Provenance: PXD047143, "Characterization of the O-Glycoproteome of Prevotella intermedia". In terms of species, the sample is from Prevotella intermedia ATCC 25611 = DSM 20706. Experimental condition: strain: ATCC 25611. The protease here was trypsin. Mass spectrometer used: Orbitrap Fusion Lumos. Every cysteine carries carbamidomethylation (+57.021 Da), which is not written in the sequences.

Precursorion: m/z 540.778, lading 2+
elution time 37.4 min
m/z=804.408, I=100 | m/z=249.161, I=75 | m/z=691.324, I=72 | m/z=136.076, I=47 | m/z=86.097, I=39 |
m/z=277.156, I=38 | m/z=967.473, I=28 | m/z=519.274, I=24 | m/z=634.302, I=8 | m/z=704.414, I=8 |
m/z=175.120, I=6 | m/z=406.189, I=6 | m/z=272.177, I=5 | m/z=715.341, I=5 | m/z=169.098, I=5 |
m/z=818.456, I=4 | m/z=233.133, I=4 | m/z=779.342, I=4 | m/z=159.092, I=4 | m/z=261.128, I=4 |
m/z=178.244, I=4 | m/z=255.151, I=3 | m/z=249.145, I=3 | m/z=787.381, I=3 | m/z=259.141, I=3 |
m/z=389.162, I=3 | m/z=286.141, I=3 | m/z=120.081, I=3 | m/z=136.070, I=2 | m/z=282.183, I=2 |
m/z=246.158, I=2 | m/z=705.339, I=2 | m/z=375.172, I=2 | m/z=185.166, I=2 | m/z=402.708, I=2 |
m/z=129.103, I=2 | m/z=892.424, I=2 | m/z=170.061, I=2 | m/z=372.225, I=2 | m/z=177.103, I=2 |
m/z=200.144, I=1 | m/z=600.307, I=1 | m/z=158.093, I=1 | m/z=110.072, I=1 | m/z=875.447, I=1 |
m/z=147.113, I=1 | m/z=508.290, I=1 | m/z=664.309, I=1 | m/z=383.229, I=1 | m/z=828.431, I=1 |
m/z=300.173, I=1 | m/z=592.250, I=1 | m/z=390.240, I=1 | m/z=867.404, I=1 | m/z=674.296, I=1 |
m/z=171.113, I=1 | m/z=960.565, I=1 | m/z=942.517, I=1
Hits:
1. IYLGDICAR (prob. 0.99)
Molecular formula: C47H77N13O14S
Theoretical neutral mass: 1079.5434 Da
Organism: Prevotella intermedia
Measured neutral mass: 1079.541 Da
Ions assigned:
- y1, 175.12
- y2, 246.16
- y3, 406.19
- y4, 519.27
- y5, 634.30
- y6, 691.32
- y7, 804.41
- y7^2+, 402.71
- y8, 967.47
- b2, 277.16
- b3, 390.24
- y1-NH3, 158.09
- y3-NH3, 389.16
- y6-NH3, 674.30
- y7-NH3, 787.38
- a2, 249.16
- int LG, 171.11
- int LGD, 286.14
- immonium L/I, 86.10
- immonium Y, 136.08
Likely interfering peptide: M(+15.99)LNPVGYLR, 2+, precursor 539.79. Ions: b2 261.13, b3 375.17, y4 508.29, y6 704.41, y7 818.46